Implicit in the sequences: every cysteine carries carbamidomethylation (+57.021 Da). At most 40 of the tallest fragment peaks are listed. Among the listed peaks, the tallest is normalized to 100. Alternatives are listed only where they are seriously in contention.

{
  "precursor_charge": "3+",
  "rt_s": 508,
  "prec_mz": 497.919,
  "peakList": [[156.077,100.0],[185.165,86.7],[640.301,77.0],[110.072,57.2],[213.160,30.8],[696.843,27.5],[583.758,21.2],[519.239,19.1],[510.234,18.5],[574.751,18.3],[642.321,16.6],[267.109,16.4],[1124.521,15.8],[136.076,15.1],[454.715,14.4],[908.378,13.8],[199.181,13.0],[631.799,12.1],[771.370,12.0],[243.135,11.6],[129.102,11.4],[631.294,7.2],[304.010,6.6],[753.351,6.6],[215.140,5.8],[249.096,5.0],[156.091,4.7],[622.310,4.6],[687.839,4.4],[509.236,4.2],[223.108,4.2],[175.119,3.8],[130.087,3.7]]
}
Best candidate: VLLEEHEKETQH [firm, 99%]
Elemental formula: C64H102N18O23
Calculated monoisotopic mass: 1490.7365 Da
Explained intensity: 83%
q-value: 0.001
Observed mass: 1490.735 Da
Termini: one end was not made by the enzyme
Peak annotations: 110.072 (immonium H), 156.077 (y1), 185.165 (a2), 213.160 (b2), 215.140 (internal LE-CO), 243.135 (internal LE), 267.109 (y2-NH3), 454.715 (y7++), 509.236 (internal LEEH), 510.234 (y8-H2O++), 519.239 (y8++), 574.751 (y9-H2O++), 583.758 (y9++), 631.294 (y10-H2O++), 640.301 (y10++), 642.321 (y5), 687.839 (y11-H2O++), 696.843 (y11++), 753.351 (y6-H2O), 771.370 (y6)

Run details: Protease for the digest: trypsin. Acquired on Q Exactive HF with HCD.